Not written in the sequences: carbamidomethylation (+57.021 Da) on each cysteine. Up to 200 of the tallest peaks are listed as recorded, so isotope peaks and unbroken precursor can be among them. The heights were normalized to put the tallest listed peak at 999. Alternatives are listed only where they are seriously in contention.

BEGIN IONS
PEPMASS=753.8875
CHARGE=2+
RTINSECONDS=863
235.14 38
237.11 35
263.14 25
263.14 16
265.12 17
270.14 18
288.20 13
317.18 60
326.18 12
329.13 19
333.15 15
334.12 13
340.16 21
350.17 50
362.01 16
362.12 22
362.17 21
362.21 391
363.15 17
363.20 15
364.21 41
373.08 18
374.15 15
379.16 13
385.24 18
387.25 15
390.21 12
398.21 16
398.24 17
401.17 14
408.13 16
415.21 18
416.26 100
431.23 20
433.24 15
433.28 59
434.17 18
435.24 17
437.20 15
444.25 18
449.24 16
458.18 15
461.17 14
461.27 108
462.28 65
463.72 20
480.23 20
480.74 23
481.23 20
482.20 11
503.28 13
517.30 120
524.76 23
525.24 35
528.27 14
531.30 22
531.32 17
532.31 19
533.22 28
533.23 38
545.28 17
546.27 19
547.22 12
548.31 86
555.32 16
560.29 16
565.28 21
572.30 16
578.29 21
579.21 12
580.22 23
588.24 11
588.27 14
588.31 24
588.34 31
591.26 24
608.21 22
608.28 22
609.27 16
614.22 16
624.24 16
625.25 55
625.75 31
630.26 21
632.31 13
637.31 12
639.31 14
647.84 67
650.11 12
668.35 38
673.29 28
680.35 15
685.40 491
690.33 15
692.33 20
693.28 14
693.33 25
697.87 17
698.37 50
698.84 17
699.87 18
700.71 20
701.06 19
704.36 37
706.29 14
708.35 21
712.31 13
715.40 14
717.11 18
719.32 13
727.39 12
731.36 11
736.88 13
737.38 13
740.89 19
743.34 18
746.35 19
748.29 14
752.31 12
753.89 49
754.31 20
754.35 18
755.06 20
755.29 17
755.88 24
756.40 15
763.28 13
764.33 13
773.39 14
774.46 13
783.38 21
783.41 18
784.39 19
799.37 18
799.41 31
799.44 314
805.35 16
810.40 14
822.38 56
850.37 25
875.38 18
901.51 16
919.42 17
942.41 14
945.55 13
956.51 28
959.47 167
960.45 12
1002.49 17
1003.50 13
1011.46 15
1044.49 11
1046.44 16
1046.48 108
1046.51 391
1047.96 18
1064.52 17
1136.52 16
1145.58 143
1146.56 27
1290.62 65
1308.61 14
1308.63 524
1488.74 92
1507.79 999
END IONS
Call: VVYVSCNPATQIR
Confidence: 99%
Modified residues: only the fixed ones
Formula: C65H107N19O20S
Theoretical neutral mass: 1505.7660 Da
Matched intensity: 47%
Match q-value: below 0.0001
From protein: RNA methyltransferase, TrmA family (Amuc_0850, B2UQE8)
Matched peaks:
* 235.14 = int. VY-CO
* 263.14 = int. VY
* 270.14 = int. PAT
* 288.20 = y2
* 350.17 = int. YVS
* 362.21 = b3
* 416.26 = y3
* 433.28 = a4
* 449.24 = int. VYVS
* 461.27 = b4
* 517.30 = y4
* 548.31 = b5
* 588.34 = y5
* 685.40 = y6
* 690.33 = b6-H2O
* 704.36 = y12++
* 708.35 = b6
* 753.89 = precursor++
* 799.44 = y7
* 805.35 = b7-NH3
* 822.38 = b7
* 919.42 = b8
* 959.47 = y8
* 1046.51 = y9
* 1145.58 = y10
* 1290.62 = y11-H2O
* 1308.63 = y11

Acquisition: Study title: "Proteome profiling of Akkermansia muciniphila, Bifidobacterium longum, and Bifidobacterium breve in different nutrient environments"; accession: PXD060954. Organism(s): Akkermansia muciniphila ATCC BAA-835. Sample details: strain: ATCC BAA-835; treatment: monoculture; medium: BHI base medium; material: cell pellet; time: 24 h. The proteins had been digested by trypsin. For these measurements the instrument was timsTOF Pro.